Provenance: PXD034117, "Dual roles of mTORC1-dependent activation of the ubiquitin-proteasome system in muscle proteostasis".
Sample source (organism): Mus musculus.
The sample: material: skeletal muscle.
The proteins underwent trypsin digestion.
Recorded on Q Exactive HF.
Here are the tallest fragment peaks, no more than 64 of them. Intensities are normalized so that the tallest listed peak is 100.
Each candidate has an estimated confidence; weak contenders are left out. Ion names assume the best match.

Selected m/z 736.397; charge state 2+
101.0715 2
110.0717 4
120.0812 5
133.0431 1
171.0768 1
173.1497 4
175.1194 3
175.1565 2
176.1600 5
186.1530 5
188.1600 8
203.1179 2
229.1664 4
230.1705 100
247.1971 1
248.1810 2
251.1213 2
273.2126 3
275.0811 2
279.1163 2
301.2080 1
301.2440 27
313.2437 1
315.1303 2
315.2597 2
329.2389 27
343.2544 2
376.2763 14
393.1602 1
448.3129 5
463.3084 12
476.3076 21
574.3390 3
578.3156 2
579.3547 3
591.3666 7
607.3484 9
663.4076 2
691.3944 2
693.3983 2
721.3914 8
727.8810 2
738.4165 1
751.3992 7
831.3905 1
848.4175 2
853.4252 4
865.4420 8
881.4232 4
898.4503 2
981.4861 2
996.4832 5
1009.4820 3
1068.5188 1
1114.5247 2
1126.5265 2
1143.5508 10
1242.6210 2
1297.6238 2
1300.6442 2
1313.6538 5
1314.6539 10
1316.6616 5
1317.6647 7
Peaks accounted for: 376.2763: y1; 463.3084: y2; 591.3666: y3; 751.3992: y4; 865.4420: y5; 996.4832: y6; 1143.5508: y7; 329.2389: b1; 476.3076: b2; 607.3484: b3; 721.3914: b4; 881.4232: b5; 1009.4820: b6; 574.3390: y3-NH3; 848.4175: y5-NH3; 1126.5265: y7-NH3; 301.2440: a1; 448.3129: a2; 579.3547: a3; 693.3983: a4; 853.4252: a5; 981.4861: a6; 727.8810: prec-NH3++; 251.1213: int FM-CO; 275.0811: int NC(cam); 279.1163: int FM; 393.1602: int FMN; 101.0715: Imm-Q; 120.0812: Imm-F; 133.0431: Imm-C(cam); 230.1705: whole tag
Ranked matches:
1. (tmt)-VFMNC(cam)QSK(tmt), probability 0.99
Chemical formula: C58[13C]8H108N14[15N]2O17S2; Monoisotopic mass: 1470.7729 Da; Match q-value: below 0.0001; Protein: UDP-glucose:glycoprotein glucosyltransferase 1 (Uggt1, Q6P5E4); Order taken from the database: none